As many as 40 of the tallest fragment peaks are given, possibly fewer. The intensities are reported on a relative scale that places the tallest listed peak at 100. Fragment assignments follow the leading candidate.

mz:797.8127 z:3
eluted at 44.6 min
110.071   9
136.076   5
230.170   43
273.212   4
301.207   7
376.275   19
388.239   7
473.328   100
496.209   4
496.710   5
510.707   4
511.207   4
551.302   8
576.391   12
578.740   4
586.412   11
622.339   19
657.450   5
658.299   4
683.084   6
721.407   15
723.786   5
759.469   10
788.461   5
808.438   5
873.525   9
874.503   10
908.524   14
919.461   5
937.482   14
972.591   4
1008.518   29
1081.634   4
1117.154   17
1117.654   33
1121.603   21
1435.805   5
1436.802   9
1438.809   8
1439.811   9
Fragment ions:
tag ion 230.170
y1 376.275
y3 576.391
y13^3 683.084
b3 759.469
b4 874.503
b11^2 908.524
Sequences that fit:
1) [TMT6plex]-DK[TMT6plex]GDAGVK[TMT6plex]ELDSLK[TMT6plex], 90%
Modifications: a TMT 6/10/11-plex tag on the N-terminus, a TMT 6/10/11-plex tag on K2, a TMT 6/10/11-plex tag on K8 and a TMT 6/10/11-plex tag on K14; Calculated mass: 2390.4192 Da; Matched intensity: 23%; Bonds covered: 5 of 13; Protein: D-beta-hydroxybutyrate dehydrogenase, mitochondrial (Bdh1, Q80XN0); Position in protein: 90-103; Neutral mass: 2390.416 Da

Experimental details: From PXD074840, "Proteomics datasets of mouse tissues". The biological source of the sample is Mus musculus. The sample: strain: C57BL/6N; sex: male and female mixed in TMT set. Protease for the digest: trypsin. Note that the data were acquired on Orbitrap Exploris 240 with HCD fragmentation.